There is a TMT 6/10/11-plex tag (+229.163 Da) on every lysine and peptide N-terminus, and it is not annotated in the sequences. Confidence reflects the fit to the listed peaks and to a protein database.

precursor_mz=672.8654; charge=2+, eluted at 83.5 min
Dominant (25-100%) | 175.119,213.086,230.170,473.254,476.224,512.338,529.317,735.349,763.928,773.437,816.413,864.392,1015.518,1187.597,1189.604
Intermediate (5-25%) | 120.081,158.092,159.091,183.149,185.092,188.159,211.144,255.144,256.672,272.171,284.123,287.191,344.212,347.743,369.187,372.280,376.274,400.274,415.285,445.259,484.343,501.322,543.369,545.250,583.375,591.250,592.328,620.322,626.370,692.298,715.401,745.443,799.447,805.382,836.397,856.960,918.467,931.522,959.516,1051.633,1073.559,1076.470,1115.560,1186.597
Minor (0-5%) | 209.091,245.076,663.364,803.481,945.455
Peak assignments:
175.119  y1 +R
272.171  y2 +P
816.413  y6
945.455  y7 +E
287.191  b1 +G
400.274  b2 +L
529.317  b3 +E
626.370  b4 +P
773.437  b5 +F
959.516  b6 +W
1073.559  b7 +N
158.092  y1-NH3
255.144  y2-NH3
369.187  y3-NH3
372.280  a2
501.322  a3
745.443  a5
931.522  a6
545.250  internal PFWN
120.081  immonium F
159.091  immonium W
230.170  whole tag
Leading candidate: GLEPFWNPR
Match confidence: firm, 99%
Could also be: nothing close
Modified residues: only the fixed ones
Matched intensity: 36%
Backbone bonds with an ion: 8 of 8
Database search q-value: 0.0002
Source protein: Tropomyosin-1, isoforms 33/34 (Tm1, P49455)
Organism: Drosophila melanogaster
Stretches of unproven order: none

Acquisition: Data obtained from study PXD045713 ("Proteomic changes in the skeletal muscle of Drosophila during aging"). Species: Drosophila melanogaster. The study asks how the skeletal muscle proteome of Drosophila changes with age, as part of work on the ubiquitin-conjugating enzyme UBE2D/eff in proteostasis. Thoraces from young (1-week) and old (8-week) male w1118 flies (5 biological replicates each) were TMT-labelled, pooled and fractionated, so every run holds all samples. Sample details: run type: fraction series; strain: w1118; material: thorax (skeletal muscle), male; mixed conditions: age 1 week and 8 weeks; fraction: 5. Digestion: trypsin. Instrument: Orbitrap Fusion; fragmentation: HCD.